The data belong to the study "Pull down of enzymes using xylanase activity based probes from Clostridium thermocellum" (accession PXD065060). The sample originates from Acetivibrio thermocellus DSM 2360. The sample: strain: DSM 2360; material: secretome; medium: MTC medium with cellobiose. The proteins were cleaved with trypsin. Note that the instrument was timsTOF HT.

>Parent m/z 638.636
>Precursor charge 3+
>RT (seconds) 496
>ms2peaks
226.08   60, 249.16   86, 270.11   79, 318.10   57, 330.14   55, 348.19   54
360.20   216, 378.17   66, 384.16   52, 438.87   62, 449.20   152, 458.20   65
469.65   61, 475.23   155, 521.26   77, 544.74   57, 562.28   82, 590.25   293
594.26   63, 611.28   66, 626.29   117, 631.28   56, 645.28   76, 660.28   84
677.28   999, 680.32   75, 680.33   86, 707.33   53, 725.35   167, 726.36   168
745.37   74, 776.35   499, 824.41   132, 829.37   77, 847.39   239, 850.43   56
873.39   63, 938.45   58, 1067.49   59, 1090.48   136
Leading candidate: LYAYDVVNEAVSDDANR
Posterior probability: 99%
Modifications: none; Elemental formula: C82H124N22O31; Share of listed intensity explained: 70%; Backbone bonds with an ion: 11 of 16; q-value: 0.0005; Protein match: Beta-xylanase (Cthe_0912, A3DDW7); Residues: 329-345; Species: Acetivibrio thermocellus; Peptide ends: one end was not made by the enzyme
Identified fragments: [(249.16, "a2"), (330.14, "y6-H2O 2+"), (348.19, "b3"), (360.20, "y3"), (449.20, "internal AYDV"), (458.20, "y4-NH3"), (475.23, "y4"), (590.25, "y5"), (626.29, "b5"), (677.28, "y6"), (707.33, "b6-H2O"), (725.35, "b6"), (776.35, "y7"), (824.41, "b7"), (829.37, "y8-H2O"), (847.39, "y8"), (938.45, "b8"), (1067.49, "b9"), (1090.48, "y10")]